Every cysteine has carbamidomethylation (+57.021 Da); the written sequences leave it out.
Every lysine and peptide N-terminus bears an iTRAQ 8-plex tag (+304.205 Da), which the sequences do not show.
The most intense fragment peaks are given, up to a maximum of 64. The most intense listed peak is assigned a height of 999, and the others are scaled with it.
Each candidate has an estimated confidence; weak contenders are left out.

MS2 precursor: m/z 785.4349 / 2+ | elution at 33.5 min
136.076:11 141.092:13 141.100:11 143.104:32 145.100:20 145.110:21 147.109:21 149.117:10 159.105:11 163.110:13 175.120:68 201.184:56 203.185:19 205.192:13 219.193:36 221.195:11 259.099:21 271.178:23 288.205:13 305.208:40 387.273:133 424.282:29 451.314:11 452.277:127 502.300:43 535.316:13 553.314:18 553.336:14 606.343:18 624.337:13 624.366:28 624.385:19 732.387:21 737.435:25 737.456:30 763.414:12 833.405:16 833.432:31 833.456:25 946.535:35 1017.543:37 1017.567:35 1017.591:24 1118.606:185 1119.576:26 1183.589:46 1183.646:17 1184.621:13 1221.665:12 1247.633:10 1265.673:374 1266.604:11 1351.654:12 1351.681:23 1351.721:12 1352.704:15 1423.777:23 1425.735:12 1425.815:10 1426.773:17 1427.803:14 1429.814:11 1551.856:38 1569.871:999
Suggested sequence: FTALTTEDVLR, high
Modifications: only the fixed ones
Chemical formula: C63[13C]7H116N17[15N]O22
Calculated mass: 1568.8717 Da
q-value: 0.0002
From protein: 3'(2'),5'-bisphosphate nucleotidase (Ahy_B03g062042, A0A444ZSZ3)
Location: 174-184
Organism: Arachis hypogaea
Neutral mass: 1568.855 Da
Residues the ladder does not order: T6-E7
Labelled peaks:
- y1, 175.12
- y2-NH3, 271.18
- y2, 288.21
- y3, 387.27
- a1, 424.28
- b1, 452.28
- y4, 502.30
- b2-H2O, 535.32
- b2, 553.34
- b3, 624.37
- y6, 732.39
- b4, 737.46
- y7, 833.43
- y8, 946.54
- y9, 1017.57
- y10, 1118.61

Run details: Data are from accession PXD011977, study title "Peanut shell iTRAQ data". Biological source: Arachis hypogaea. Experimental condition: run type: fraction series; material: shell; extract: high-pH reversed-phase peptide fraction; itraq channels: mixed treatment conditions. Digestion: trypsin. Mass spectrometer used: TripleTOF 5600.